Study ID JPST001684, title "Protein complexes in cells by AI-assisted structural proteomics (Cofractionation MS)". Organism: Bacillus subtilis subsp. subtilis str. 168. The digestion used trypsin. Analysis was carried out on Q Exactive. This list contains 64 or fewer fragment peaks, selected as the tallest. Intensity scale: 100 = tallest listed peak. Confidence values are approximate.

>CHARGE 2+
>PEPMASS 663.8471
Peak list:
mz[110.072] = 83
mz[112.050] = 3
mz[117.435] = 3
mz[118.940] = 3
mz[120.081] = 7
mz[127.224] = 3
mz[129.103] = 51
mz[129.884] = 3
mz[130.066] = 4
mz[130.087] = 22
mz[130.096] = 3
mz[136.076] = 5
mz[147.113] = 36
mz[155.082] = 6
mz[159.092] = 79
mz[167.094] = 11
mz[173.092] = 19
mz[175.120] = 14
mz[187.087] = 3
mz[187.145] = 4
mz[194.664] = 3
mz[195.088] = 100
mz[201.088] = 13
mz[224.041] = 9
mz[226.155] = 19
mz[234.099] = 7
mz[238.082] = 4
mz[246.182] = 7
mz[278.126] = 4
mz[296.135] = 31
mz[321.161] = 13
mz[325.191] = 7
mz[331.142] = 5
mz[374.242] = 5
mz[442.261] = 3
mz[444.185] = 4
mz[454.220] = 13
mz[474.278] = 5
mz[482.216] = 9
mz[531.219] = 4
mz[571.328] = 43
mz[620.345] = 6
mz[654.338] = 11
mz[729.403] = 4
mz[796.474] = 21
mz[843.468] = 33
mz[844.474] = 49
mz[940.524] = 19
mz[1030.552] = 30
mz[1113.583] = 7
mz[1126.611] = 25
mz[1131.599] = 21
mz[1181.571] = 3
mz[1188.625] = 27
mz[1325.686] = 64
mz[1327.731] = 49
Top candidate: AEWGSPKPPMVK
Posterior probability: 99%
Modifications: none
Mass error: -0.4 ppm
Matched intensity: 34%
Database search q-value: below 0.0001
Organism: Bacillus subtilis
Observed mass: 1325.680 Da
Order taken from the database: A1-E2, P6-K7, P9-M10
Fragment assignments:
y1 147.113
y2 246.182
y4 474.278
y5 571.328
y7 796.474
y8++ 442.261
y9 940.524
y10 1126.611
b2 201.088
b4 444.185
b5 531.219
y1-H2O 129.103
y1-NH3 130.087
a2 173.092
int WGS 331.142
immonium W 159.092